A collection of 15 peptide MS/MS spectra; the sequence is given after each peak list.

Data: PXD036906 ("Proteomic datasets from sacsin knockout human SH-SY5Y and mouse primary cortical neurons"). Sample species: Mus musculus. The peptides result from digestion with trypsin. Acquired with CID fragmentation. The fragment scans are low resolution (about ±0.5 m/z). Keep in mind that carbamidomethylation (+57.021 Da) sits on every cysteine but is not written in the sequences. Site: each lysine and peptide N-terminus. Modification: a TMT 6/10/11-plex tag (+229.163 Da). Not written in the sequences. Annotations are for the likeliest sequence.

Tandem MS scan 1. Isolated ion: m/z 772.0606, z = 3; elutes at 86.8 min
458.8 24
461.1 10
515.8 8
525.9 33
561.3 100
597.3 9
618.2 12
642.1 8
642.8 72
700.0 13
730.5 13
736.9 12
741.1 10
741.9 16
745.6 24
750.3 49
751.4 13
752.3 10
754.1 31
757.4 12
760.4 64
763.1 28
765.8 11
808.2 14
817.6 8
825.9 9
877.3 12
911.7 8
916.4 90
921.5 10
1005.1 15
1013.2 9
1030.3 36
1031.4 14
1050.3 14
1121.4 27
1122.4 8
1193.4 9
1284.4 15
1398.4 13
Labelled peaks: 561.3 (y4+), 618.2 (y5+), 916.4 (y8+), 458.8 (y8++), 1030.3 (y9+), 515.8 (y9++), 1193.4 (y10+), 597.3 (y10++), 754.1 (y13++), 808.2 (b5+), 1050.3 (b7+), 525.9 (b7++), 1121.4 (b8+), 1284.4 (b9+), 642.8 (b9++), 1398.4 (b10+), 700.0 (b10++), 877.3 (b14++), 911.7 (b15-H2O++), 1005.1 (b16-H2O++), 1031.4 (y9+ 13C), 1122.4 (b8+ 13C)
Best candidate: QSLSYLEAYNPSNGSWLR
Conf.: fairly high, 90%
Formula: C101[13C]4H157N26[15N]O32; Error: +0.3 ppm; Matched intensity: 65%; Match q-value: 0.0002

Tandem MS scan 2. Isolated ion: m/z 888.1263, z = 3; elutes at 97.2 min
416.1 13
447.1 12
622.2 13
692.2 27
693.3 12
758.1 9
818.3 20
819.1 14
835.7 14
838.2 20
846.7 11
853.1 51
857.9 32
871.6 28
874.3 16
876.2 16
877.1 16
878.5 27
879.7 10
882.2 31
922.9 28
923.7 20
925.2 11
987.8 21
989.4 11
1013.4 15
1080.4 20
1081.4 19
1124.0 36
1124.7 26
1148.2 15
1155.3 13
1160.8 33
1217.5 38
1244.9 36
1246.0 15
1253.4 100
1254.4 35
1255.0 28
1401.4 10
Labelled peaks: 758.1 (y14++), 838.2 (y15++), 922.9 (y17++), 987.8 (y18++), 1080.4 (y20++), 1124.0 (y21++), 416.1 (b1+), 818.3 (b5+), 1160.8 (b19++), 1244.9 (b21++), 878.5 (y16-H2O++), 871.6 (b6-H2O+), 882.2 (precursor-H2O+++)
Best candidate: WSSVEAVCGYGSQEALPLRPAR
Conf.: fairly high, 90%
Formula: C114[13C]4H185N32[15N]O35S; Error: +1.3 ppm; Matched intensity: 35%; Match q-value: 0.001

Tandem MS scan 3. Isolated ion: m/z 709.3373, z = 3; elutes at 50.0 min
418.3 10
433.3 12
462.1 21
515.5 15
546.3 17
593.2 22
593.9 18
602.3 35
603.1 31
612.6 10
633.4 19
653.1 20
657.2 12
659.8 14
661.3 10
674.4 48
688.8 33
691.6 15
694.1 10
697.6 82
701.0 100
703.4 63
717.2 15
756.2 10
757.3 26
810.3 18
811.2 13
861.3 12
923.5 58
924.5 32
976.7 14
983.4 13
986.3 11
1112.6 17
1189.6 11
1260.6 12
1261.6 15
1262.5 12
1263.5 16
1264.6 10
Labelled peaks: 418.3 (y4+), 546.3 (y6+), 603.1 (y7+), 717.2 (y9+), 861.3 (y11+), 602.3 (y15++), 810.3 (b6+), 923.5 (b7+), 633.4 (b11++), 976.7 (b21++), 703.4 (precursor-H2O+++), 924.5 (b7+ 13C)
Best candidate: AYSGSDLPSGTGSGGGGADGAR
Conf.: fairly high, 90%
Formula: C83[13C]4H137N26[15N]O35; Error: +1.2 ppm; Matched intensity: 35%; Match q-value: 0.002

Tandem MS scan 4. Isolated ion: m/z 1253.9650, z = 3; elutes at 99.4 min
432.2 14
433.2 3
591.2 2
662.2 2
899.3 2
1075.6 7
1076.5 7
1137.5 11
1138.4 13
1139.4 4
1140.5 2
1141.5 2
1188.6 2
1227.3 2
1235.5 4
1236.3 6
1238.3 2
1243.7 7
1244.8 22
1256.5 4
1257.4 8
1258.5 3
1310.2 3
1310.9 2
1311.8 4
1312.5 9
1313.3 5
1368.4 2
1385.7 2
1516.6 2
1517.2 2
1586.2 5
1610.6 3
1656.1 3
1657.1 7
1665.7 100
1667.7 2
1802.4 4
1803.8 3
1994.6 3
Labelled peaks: 591.2 (y5+), 662.2 (y6+), 1137.5 (y10+), 1075.6 (y19++), 1310.2 (y23++), 432.2 (b2+), 1141.5 (b9+), 1256.5 (b10+), 1610.6 (b13+), 1312.5 (b22++), 1385.7 (b23++), 1235.5 (y11-NH3+), 1665.7 (y15-H2O+), 1243.7 (y22-H2O++), 433.2 (b2+ 13C)
Best candidate: SDPSLGLLEDQPERPVNSWASDFNTLAPVYGR
Conf.: fairly high, 90%
Formula: C164[13C]4H256N43[15N]O54; Error: -0.3 ppm; Matched intensity: 60%; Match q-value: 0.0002

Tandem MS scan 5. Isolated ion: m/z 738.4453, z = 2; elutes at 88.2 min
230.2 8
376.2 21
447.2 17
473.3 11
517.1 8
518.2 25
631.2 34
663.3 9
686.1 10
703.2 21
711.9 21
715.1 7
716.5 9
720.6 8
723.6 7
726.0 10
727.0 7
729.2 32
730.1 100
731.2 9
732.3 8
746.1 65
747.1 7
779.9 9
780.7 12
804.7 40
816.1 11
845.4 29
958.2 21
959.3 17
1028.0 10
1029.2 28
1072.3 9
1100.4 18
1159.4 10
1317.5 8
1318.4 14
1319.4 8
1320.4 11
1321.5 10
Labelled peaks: 447.2 (y2+), 518.2 (y3+), 1072.3 (y8+), 1159.4 (y9+), 517.1 (b3+), 746.1 (b5+), 958.2 (b7+), 1029.2 (b8+), 1100.4 (b9+), 376.2 (y1+ or a2+), 631.2 (b4+ or y4+), 845.4 (y6+ or b6+), 729.2 (precursor-H2O++), 747.1 (b5+ 13C)
Best candidate: SSLNDVLAAK
Conf.: high, 99%
Formula: C59[13C]8H116N14[15N]2O20; Error: -0.0 ppm; Matched intensity: 45%; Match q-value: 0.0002

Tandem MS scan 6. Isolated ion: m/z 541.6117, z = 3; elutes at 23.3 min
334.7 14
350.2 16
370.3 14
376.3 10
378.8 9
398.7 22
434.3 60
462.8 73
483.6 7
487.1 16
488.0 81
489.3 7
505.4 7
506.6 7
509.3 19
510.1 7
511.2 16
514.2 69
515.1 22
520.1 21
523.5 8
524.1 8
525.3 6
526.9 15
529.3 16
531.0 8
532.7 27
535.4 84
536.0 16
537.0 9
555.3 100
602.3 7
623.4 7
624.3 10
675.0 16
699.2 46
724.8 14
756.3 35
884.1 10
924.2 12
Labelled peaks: 602.3 (y6+), 699.2 (y7+), 350.2 (y7++), 756.3 (y8+), 378.8 (y8++), 555.3 (y13++), 624.3 (y14++), 514.2 (b2+), 334.7 (b4++), 398.7 (b6++), 434.3 (b7++), 462.8 (b8++), 511.2 (b9++), 724.8 (b14++), 515.1 (b2+ 13C)
Best candidate: FHPGAGAGPGPGTDR
Conf.: high, 99%
Formula: C68[13C]4H108N21[15N]O21; Error: -1.9 ppm; Matched intensity: 54%; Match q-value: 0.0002

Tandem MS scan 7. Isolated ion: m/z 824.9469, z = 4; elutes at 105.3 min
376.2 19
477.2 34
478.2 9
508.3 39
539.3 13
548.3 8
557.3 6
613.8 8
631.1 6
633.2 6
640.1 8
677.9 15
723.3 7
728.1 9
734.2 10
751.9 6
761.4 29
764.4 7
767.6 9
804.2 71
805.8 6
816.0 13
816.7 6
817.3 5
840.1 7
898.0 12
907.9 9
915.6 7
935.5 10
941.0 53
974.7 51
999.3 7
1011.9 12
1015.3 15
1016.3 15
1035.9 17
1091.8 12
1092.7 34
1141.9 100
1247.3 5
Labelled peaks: 376.2 (y1+), 477.2 (y2+), 633.2 (y4+), 1015.3 (y8+), 508.3 (y8++), 751.9 (y12++), 915.6 (y15++), 1092.7 (y19++), 723.3 (b4+), 677.9 (b11++), 898.0 (b15++), 1035.9 (b17++), 1141.9 (b19++), 478.2 (y2+ 13C)
Best candidate: YNTDAMSTAVALNNVQFLVPIDGGVTK
Conf.: fairly high, 90%
Formula: C141[13C]8H240N34[15N]2O45S; Error: +1.7 ppm; Matched intensity: 45%; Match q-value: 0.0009

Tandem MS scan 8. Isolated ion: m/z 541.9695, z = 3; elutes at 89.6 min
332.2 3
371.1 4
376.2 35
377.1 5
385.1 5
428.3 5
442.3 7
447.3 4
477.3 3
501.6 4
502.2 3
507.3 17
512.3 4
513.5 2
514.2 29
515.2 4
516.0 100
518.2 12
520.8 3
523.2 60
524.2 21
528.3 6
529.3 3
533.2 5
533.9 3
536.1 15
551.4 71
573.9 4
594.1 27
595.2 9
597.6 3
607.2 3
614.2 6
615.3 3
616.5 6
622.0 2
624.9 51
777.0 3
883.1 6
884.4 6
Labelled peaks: 523.2 (y2+), 594.1 (y3+), 428.3 (y5++), 501.6 (y6++), 622.0 (b4+), 385.1 (b5++), 883.1 (b6+), 516.0 (b7++), 551.4 (b8++), 624.9 (b9++), 376.2 (y1+ or a2+), 536.1 (precursor-H2O+++), 524.2 (y2+ 13C), 595.2 (y3+ 13C)
Best candidate: SSAFFNFAFK
Conf.: high, 99%
Formula: C74[13C]8H116N14[15N]2O18; Error: +0.3 ppm; Matched intensity: 73%; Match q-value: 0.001

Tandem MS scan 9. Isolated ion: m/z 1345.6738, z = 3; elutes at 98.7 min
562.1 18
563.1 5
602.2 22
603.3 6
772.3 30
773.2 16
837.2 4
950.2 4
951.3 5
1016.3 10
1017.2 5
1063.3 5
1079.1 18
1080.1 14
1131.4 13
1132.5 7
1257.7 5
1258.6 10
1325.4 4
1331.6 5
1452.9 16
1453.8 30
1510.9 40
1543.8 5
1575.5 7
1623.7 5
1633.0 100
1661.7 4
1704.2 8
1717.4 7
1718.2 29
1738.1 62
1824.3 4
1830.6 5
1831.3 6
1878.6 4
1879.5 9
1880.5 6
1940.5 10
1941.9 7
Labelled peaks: 602.2 (y3+), 772.3 (y5+), 1016.3 (y7+), 1131.4 (y8+), 1878.6 (y14+), 562.1 (b3+), 837.2 (b6+), 950.2 (b7+), 1063.3 (b8+), 1079.1 (b18++), 1257.7 (b21++), 1452.9 (b24++), 1717.4 (b29++), 563.1 (b3+ 13C), 603.3 (y3+ 13C), 773.2 (y5+ 13C), 1017.2 (y7+ 13C), 1132.5 (y8+ 13C)
Best candidate: CGDGAFLLTTTPRPVIVEPMEQFDDEDGLPEK
Conf.: fairly high, 90%
Formula: C172[13C]8H282N40[15N]2O58S2; Error: -1.6 ppm; Matched intensity: 34%; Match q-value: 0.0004

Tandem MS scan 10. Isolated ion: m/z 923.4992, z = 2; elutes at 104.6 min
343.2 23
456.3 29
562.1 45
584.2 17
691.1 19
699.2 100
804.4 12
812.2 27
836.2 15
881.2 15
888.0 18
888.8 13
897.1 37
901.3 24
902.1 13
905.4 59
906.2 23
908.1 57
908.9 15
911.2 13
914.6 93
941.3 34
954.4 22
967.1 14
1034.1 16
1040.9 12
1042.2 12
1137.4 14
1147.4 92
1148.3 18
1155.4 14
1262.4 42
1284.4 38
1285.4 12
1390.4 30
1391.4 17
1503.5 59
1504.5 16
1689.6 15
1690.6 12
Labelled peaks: 562.1 (y4+), 691.1 (y5+), 804.4 (y6+), 905.4 (y7+), 1034.1 (y8+), 1147.4 (y9+), 1262.4 (y10+), 1390.4 (y11+), 1503.5 (y12+), 343.2 (b1+), 456.3 (b2+), 584.2 (b3+), 699.2 (b4+), 812.2 (b5+), 941.3 (b6+), 1042.2 (b7+), 1155.4 (b8+), 1284.4 (b9+), 1137.4 (b8-H2O+), 914.6 (precursor-H2O++), 906.2 (y7+ 13C), 1148.3 (y9+ 13C), 1285.4 (b9+ 13C), 1391.4 (y11+ 13C), 1504.5 (y12+ 13C)
Best candidate: IIQDIETIESNWR
Conf.: high, 99%
Formula: C79[13C]4H133N20[15N]O26; Error: +0.2 ppm; Matched intensity: 75%; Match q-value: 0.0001

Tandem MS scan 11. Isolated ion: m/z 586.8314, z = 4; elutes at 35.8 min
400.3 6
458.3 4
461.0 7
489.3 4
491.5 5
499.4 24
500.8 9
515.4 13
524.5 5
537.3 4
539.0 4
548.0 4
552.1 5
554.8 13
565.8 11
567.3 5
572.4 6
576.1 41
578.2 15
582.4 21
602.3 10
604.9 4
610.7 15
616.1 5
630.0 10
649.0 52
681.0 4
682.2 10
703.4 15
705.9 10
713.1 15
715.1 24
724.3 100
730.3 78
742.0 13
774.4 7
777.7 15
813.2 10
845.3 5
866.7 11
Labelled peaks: 458.3 (y4+), 515.4 (y5+), 602.3 (y6+), 703.4 (y7+), 774.4 (y8+), 713.1 (y14++), 682.2 (y20+++), 400.3 (b2+), 499.4 (b3+), 461.0 (b7++), 630.0 (b17+++), 649.0 (b18+++), 724.3 (b20+++)
Best candidate: AVVPPARPRPTQAATSGGPER
Conf.: high, 99%
Formula: C98[13C]4H171N32[15N]O30; Error: -0.4 ppm; Matched intensity: 44%; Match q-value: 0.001

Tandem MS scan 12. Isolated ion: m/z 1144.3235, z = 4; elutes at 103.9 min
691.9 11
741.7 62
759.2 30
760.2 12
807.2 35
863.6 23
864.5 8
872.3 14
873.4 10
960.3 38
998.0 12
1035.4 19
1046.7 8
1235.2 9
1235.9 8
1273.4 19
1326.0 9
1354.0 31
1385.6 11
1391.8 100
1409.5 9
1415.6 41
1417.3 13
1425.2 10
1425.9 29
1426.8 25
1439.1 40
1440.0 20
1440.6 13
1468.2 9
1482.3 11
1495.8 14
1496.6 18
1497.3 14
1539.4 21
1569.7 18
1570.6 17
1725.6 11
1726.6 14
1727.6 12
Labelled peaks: 759.2 (y7+), 872.3 (y8+), 1035.4 (y9+), 1425.2 (y25++), 1273.4 (y34+++), 863.6 (b14++), 1326.0 (b22++), 1439.1 (b24++), 1495.8 (b25++), 1569.7 (b26++), 760.2 (y7+ 13C)
Best candidate: ISPETLEQDGTVLLPDCHTEGQNILFTDGEYINQIAASR
Conf.: fairly high, 90%
Formula: C195[13C]4H314N51[15N]O69S; Error: +3.6 ppm; Matched intensity: 25%; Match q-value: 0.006

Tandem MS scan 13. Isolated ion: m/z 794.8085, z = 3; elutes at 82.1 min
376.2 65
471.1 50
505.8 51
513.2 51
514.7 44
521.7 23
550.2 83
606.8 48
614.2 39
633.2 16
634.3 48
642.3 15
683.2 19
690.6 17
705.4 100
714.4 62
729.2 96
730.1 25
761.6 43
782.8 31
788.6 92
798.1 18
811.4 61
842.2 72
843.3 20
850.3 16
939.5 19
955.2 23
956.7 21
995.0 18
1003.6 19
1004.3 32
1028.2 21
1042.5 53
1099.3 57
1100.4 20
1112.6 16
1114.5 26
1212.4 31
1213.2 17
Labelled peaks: 376.2 (y1+), 633.2 (y3+), 761.6 (y4+), 634.3 (b9++), 811.4 (b12++), 939.5 (b14++), 1004.3 (b15++)
Best candidate: TQQVLQLQVLQLQQEK
Conf.: fairly high, 90%
Formula: C100[13C]8H186N26[15N]2O31; Error: -0.5 ppm; Matched intensity: 18%; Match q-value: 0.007

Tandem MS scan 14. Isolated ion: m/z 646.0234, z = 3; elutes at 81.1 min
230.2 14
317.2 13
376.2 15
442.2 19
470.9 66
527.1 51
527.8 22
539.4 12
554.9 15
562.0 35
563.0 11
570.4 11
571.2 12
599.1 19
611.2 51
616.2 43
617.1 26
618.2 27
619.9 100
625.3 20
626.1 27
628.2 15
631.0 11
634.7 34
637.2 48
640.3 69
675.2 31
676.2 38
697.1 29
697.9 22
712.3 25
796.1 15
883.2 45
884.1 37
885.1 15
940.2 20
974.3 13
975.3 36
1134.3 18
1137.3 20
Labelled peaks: 554.9 (y4+), 626.1 (y5+), 697.1 (y6+), 796.1 (y7+), 883.2 (y8+), 442.2 (y8++), 599.1 (b4+), 712.3 (b5+), 940.2 (b7+), 527.1 (b8++), 619.9 (b10++), 611.2 (b10-H2O++), 571.2 (a4+ or b9++)
Best candidate: ALNALNNISVAAENHR
Conf.: high, 99%
Formula: C79[13C]4H139N26[15N]O26; Error: -0.3 ppm; Matched intensity: 37%; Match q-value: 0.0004

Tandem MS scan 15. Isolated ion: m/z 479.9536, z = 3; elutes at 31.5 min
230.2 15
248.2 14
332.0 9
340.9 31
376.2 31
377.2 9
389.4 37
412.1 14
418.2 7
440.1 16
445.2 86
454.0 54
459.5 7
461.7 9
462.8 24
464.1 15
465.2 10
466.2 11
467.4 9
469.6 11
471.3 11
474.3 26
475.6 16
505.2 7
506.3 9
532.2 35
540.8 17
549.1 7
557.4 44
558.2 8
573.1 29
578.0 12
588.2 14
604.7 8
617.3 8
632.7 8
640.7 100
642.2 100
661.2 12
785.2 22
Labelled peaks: 376.2 (y1+), 532.2 (y3+), 661.2 (y4+), 506.3 (b2+), 389.4 (b4++), 454.0 (b5++), 377.2 (y1+ 13C)
Best candidate: YLRDEGVK
Conf.: high, 99%
Formula: C59[13C]8H110N14[15N]2O18; Error: -0.2 ppm; Matched intensity: 20%; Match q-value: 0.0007